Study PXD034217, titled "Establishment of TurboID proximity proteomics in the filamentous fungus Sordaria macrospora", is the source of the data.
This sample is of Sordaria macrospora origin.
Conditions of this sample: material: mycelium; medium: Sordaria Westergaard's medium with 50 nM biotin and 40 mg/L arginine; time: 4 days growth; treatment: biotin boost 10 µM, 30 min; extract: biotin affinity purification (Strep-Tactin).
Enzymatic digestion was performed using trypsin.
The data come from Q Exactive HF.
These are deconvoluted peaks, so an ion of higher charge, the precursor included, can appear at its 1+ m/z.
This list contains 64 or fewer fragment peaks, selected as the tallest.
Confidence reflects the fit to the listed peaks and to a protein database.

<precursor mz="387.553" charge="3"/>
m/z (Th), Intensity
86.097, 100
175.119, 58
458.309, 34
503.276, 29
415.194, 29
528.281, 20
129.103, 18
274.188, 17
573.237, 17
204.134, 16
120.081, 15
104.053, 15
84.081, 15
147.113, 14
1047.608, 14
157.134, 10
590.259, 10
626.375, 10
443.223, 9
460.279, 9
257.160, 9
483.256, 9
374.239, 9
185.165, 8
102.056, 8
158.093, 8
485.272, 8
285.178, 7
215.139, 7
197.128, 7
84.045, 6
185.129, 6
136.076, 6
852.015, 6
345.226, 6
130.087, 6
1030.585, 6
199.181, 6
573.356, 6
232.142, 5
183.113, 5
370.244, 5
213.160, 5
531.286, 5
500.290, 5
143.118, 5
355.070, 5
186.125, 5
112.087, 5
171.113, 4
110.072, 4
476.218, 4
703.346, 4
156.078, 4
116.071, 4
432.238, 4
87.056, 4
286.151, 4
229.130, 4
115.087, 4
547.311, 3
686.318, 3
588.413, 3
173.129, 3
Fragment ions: y1 175.119; y2 274.188; y4 458.309; b4 476.218; b5 590.259; b6 703.346; y1-17 158.093; y2-17 257.160; y3-17 370.244; b5-17 573.237; b6-17 686.318; LA-28 internal 157.134; LA internal 185.129; IV-28 internal 185.165; IV internal 213.160; E-18 immonium 84.045; K-17 immonium 84.081; L/I immonium 86.097; N immonium 87.056; E immonium 102.056; M immonium 104.053; R-17 immonium 112.087
ID: KMSENLAIVR
Confidence: firm
Next best: none
Modified residues: none; Explained intensity: 50%; Cleavages seen: 5 of 9; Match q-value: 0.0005